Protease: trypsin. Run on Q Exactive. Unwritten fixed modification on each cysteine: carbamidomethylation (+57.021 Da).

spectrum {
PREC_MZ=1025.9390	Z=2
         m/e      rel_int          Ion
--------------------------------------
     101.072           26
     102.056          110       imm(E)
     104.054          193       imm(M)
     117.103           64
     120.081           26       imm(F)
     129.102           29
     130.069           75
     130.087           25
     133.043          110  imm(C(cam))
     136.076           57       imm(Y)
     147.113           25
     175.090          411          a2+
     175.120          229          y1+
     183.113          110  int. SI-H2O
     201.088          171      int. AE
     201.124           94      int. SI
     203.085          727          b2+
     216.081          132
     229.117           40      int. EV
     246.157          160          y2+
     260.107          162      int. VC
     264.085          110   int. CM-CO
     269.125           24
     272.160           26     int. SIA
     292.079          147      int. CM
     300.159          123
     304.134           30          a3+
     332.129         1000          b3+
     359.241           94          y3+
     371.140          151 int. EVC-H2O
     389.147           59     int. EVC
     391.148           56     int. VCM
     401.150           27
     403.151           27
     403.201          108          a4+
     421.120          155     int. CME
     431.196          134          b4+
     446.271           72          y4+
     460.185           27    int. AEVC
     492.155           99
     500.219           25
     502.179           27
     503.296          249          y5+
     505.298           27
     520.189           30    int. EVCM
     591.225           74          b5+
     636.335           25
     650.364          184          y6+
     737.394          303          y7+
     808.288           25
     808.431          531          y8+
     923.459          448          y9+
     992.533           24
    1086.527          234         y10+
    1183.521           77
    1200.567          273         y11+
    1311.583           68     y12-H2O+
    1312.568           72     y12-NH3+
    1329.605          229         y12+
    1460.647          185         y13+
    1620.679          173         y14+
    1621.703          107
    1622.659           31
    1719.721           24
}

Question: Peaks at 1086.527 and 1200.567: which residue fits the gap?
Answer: The two peaks differ by 114.040; this matches asparagine (N), residue mass 114.043.

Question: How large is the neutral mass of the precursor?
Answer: The neutral mass is 2049.863 Da, from (m/z − 1.00728) × 2.

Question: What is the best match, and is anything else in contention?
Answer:
1) MAEVCMENYDASFGSIAR	very high

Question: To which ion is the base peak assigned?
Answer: That peak, m/z 332.129, is b3+: the first 3 residues (MAE), charge 1+.

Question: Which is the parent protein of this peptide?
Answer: Homoaconitase, mitochondrial (lys-4, Q870W1), residues 639 to 656.

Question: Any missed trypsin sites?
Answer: No site was missed.

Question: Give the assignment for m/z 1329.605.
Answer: m/z 1329.605 is identified as y12+, representing the last 12 residues (ENYDASFGSIAR), charge 1+.